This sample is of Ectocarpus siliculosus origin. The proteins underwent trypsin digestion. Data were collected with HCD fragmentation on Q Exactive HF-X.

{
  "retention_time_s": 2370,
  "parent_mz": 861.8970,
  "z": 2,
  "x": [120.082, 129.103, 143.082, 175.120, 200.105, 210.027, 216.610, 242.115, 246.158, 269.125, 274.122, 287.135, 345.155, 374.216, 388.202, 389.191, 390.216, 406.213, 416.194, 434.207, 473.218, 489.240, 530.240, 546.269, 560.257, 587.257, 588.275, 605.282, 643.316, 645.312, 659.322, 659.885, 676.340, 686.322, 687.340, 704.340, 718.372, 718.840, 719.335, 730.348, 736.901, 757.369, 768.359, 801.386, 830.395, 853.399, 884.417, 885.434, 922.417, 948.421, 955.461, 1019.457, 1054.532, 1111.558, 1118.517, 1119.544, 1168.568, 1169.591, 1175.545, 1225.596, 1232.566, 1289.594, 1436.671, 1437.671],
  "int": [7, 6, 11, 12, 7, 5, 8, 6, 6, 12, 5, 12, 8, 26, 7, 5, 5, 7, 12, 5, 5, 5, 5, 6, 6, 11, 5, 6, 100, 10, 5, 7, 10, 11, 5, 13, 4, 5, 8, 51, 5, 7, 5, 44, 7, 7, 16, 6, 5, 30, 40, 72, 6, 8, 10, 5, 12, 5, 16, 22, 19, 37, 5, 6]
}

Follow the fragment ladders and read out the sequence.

The neutral mass calculated from the precursor m/z 861.8970 and charge 2+ is 1721.779 Da.

Stepping through the y ions from the C-terminus, beginning from water plus a proton (19.018):
y1 175.120: +156.102 = R
y2 246.158: +71.038 = A
y3 374.216: +128.058 = Q
y4 489.240: +115.024 = D
y5 546.269: +57.029 = G
y6 643.316: +97.047 = P
y7 730.348: +87.032 = S
y8 801.386: +71.038 = A
y9 948.421: +147.035 = M(+15.99)
y10 1019.457: +71.036 = A
y11 1118.517: +99.060 = V
y12 1175.545: +57.028 = G
y13 1232.566: +57.021 = G
y14 1289.594: +57.028 = G
y15 1436.671: +147.077 = F
Between the last y ion and the whole peptide (MH+): 286.12 = an unassigned stretch

From the N-terminus, the b series, with one proton (1.007) as its origin:
b2 143.082: +142.075 = tentatively A + A
b3 200.105: +57.023 = G
b4 287.135: +87.030 = S
b5 434.207: +147.072 = F
b ion 704.340: +270.133 = possibly N + R
b ion 922.417: +218.077 = possibly A + M(+15.99), or M + S

These singly charged ions give only part of the sequence: {142.075}GSFGGGVAM(ox)ASPGDQAR.

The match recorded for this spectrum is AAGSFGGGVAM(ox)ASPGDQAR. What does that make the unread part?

142.075: AA, 142.074 by calculation
Total: 1721.779 Da calculated, 1721.779 Da from the precursor.

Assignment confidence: 99%
Identified fragments: y1 175.120, y2 246.158, y3 374.216, y4 489.240, y5 546.269, y6 643.316, y7 730.348, y8 801.386, y9 948.421, y10 1019.457, y11 1118.517, y12 1175.545, y12^2 588.275, y13 1232.566, y14 1289.594, y15 1436.671, y15^2 718.840, b2 143.082, b3 200.105, b4 287.135, b5 434.207, b9 704.340, b11 922.417, y10-64 955.461, y11-64 1054.532, y12-64 1111.558, y13-64 1168.568, y14-64 1225.596, b4-18 269.125, b5-18 416.194, b6-18 473.218, b7-18 530.240, b8-18 587.257, b9-18 686.322, b10-18 757.369, a9 676.340, precursor-17^2 853.399, int. SPG 242.115, immonium F 120.082, y15 M+1 1437.671